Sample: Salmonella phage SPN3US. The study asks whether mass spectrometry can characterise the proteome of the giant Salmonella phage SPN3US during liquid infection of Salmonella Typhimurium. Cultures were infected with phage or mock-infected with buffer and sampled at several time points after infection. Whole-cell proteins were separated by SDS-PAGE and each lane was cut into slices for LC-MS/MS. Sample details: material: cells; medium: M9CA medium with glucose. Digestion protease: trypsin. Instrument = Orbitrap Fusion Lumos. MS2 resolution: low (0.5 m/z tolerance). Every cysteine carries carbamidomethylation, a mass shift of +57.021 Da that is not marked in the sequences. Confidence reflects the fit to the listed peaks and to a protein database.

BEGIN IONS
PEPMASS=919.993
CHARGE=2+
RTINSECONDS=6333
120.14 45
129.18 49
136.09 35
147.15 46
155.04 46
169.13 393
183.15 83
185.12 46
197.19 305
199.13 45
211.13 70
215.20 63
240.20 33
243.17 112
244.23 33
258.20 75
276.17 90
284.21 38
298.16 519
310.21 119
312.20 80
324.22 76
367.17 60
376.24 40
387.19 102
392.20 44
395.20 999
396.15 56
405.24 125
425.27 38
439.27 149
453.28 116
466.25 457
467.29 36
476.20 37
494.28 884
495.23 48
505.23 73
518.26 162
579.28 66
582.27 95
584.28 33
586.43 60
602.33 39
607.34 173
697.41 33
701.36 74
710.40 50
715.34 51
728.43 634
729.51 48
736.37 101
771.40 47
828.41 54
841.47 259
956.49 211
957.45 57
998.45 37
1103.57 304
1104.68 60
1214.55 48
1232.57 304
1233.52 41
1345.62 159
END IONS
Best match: (+26.02)-VGDPVIEFDLPLLEEK
ID confidence: 90%
Modifications: an acetaldehyde adduct on the N-terminus
Monoisotopic mass: 1837.9713 Da
Backbone bonds with an ion: 13 of 15
Precursor neutral mass: 1837.971 Da
Order not fixed by the main ion series: V1-G2, P11-L12
Assignments:
120.14 → immonium F
129.18 → y1-H2O
147.15 → y1
155.04 → a2
183.15 → b2
258.20 → y2-H2O
276.17 → y2
298.16 → b3
367.17 → a4
387.19 → y3-H2O
395.20 → b4
396.15 → b4 M+1
405.24 → y3
466.25 → a5
476.20 → b5-H2O
494.28 → b5
495.23 → b5 M+1
518.26 → y4
579.28 → a6
607.34 → b6
710.40 → y6-H2O
728.43 → y6
729.51 → y6 M+1
736.37 → b7
771.40 → y13(2+)
841.47 → y7
956.49 → y8
957.45 → y8 M+1
998.45 → b9
1103.57 → y9
1104.68 → y9 M+1
1214.55 → y10-H2O
1232.57 → y10
1233.52 → y10 M+1
1345.62 → y11